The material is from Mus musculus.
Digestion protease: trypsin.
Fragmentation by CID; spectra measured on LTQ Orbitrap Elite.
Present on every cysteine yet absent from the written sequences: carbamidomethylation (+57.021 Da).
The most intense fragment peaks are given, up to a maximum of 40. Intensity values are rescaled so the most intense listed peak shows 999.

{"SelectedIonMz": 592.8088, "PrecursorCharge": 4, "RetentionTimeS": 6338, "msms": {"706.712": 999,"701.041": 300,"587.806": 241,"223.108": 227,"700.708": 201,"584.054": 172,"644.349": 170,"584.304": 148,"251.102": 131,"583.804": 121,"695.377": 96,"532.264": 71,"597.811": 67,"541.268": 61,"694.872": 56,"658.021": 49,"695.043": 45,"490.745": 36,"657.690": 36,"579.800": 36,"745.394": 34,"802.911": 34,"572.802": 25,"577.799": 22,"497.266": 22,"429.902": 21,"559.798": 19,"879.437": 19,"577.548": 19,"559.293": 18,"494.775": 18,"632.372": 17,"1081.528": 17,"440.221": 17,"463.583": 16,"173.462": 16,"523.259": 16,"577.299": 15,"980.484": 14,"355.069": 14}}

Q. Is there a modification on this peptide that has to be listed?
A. No.

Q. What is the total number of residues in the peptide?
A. 20 amino acid residues.

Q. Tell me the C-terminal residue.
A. Lysine, K.

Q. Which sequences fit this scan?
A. SYFRPIDTTLGEEQVELSRK
Match probability: 99%

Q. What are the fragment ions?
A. 223.108 = a(2)+, 251.102 = b(2)+, 429.902 = y(11)+++, 440.221 = b(7)++, 463.583 = y(12)+++, 490.745 = b(8)++, 494.775 = y(8)++, 497.266 = y(13)+++, 532.264 = b(9)-H2O++, 541.268 = b(9)++, 559.293 = y(9)++, 559.798 = y(9)++ M+1, 587.806 = y(10)++, 597.811 = b(10)++, 632.372 = y(5)+, 644.349 = y(11)++, 657.690 = y(17)+++, 658.021 = y(17)+++ M+1, 694.872 = y(12)++, 706.712 = y(18)+++, 745.394 = y(13)++, 802.911 = y(14)++, 879.437 = b(7)+, 980.484 = b(8)+, 1081.528 = b(9)+

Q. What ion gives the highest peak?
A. m/z 706.712: y(18)+++, the last 18 residues (FRPIDTTLGEEQVELSRK), charge 3+.

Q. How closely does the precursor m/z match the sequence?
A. Calculated m/z: 592.8090; error: -0.4 ppm.

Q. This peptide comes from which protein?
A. Calcineurin B homologous protein 3 (Tesc, Q9JKL5), residues 93 to 112.

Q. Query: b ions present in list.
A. b2, b7, b8, b9 and b10.